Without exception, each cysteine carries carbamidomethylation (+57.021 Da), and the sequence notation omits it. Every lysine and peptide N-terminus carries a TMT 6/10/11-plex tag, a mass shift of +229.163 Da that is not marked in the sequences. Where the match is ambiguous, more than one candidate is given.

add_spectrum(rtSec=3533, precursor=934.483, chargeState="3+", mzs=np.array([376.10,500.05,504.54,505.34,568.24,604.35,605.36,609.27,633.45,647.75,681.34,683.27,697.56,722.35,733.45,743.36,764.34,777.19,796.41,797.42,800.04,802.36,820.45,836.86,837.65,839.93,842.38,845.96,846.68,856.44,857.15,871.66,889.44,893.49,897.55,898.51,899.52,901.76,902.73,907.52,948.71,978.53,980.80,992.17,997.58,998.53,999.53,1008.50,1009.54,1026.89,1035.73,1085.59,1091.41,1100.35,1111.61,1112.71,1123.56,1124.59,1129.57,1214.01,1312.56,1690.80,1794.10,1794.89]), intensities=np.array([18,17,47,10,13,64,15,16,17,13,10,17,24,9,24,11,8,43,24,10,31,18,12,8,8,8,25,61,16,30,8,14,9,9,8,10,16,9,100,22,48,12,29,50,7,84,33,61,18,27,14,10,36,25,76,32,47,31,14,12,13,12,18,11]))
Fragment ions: {"y(4)": 633.45, "y(5)": 796.41, "y(7)": 1008.50, "y(8)": 1123.56, "y(14)": 1690.80, "y(14)(2+)": 845.96, "y(15)(2+)": 902.73, "y(17)(2+)": 980.80, "b(6)": 743.36, "b(7)": 842.38, "b(8)": 899.52, "b(9)": 998.53, "b(10)": 1111.61, "b(13)(2+)": 697.56, "b(16)(2+)": 839.93, "b(17)(2+)": 897.55, "b(23)(2+)": 1214.01, "y(14)-H2O(2+)": 836.86, "y(14)-NH3(2+)": 837.65, "y(15)-H2O(2+) or y(6)-H2O": 893.49, "b(9) iso1": 999.53, "y(7) iso1": 1009.54, "b(10) iso1": 1112.71, "y(8) iso1": 1124.59}
Proposed peptide: NVGDGAVGVLPNADGLDPDYEGAK (99%)
Modified residues: only the fixed ones
Theoretical neutral mass: 2800.4285 Da
Matched intensity: 49%
Backbone bonds with an ion: 11 of 23
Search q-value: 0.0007
Taxon: Pelagomonas calceolata
Residues the ladder does not order: N1-A6, P11-A13, D14-L16, P18-D19, E21-A23

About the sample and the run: The origin of the sample is Pelagomonas calceolata. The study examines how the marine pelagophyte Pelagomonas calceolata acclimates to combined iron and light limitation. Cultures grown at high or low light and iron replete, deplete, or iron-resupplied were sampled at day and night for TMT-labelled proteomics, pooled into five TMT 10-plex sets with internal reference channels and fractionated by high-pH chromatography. Recorded for this sample: strain: CCMP1756; material: cells; medium: Aquil synthetic seawater; mixed conditions: iron replete, deplete and resupply at high and low light, day and night, plus pooled reference; fraction: 3. Peptides were generated by digestion with trypsin. Data were collected with CID fragmentation on LTQ Orbitrap Velos. Low-resolution MS/MS; allow 0.5 m/z on fragment masses.